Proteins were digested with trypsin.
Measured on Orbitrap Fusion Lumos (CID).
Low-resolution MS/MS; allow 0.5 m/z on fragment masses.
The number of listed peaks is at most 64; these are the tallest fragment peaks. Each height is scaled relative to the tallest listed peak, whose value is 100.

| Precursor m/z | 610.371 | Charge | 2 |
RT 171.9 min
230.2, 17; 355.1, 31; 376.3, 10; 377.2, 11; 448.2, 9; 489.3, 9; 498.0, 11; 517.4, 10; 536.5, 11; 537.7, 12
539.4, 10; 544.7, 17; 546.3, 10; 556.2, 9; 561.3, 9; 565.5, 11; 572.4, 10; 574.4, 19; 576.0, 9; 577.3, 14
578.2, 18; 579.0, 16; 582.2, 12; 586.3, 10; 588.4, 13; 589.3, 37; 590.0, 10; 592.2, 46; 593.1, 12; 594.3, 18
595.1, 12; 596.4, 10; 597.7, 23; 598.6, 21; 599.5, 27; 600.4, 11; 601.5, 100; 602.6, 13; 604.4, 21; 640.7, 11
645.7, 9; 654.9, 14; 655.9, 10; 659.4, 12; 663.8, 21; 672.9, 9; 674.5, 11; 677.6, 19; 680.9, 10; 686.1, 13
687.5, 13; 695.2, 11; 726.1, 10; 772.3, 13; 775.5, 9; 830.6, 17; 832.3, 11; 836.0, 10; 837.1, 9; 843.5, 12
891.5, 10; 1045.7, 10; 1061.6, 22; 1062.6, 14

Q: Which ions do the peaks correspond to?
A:
* 489.3 = y_5
* 546.3 = y_6 +G
* 659.4 = y_7 +L
* 843.5 = y_9 +AL
* 377.2 = b_1 +(tmt)-F
* 448.2 = b_2 +A
* 561.3 = b_3 +L
* 674.5 = b_4 +L
* 830.6 = b_6 +GV
* 1045.7 = b_9 +GTG
* 601.5 = prec-H2O^2

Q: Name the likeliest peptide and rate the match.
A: (tmt)-FALLGVGTGR
Confidence: 99%
Alternatives: none close

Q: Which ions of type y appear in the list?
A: y5, y6, y7 and y9.